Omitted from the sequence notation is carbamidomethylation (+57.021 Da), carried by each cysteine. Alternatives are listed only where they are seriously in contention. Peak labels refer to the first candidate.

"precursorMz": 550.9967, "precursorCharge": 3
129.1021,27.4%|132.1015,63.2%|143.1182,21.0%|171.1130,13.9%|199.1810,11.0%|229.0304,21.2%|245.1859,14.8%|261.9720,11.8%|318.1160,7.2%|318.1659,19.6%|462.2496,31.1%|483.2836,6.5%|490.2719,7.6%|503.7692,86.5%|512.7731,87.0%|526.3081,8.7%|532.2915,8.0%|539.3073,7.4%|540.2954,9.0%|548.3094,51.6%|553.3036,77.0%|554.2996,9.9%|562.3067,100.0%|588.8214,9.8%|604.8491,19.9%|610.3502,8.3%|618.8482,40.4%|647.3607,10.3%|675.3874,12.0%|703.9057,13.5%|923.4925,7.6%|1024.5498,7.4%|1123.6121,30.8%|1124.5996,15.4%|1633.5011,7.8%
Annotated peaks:
- 132.1015: y1
- 143.1182: LG-CO internal
- 171.1130: LG internal
- 245.1859: y2
- 462.2496: b9^2
- 503.7692: b10-H2O^2
- 512.7731: b10^2
- 553.3036: b11-H2O^2
- 562.3067: b11^2
- 618.8482: b12^2
- 675.3874: b13^2
- 703.9057: b14^2
- 923.4925: b9
- 1024.5498: b10
- 1123.6121: b11
Matches:
- KSALSGHLETVILGLL, probable
Theoretical neutral mass: 1649.9716 Da
Bond coverage: 7 of 15
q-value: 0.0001
Precursor neutral mass: 1649.968 Da

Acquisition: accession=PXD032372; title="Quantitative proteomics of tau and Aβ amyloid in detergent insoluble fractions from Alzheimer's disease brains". The sample material stems from Homo sapiens. The protein sample was treated with Lys-N for digestion. The instrument was Orbitrap Eclipse, and the fragmentation method was HCD.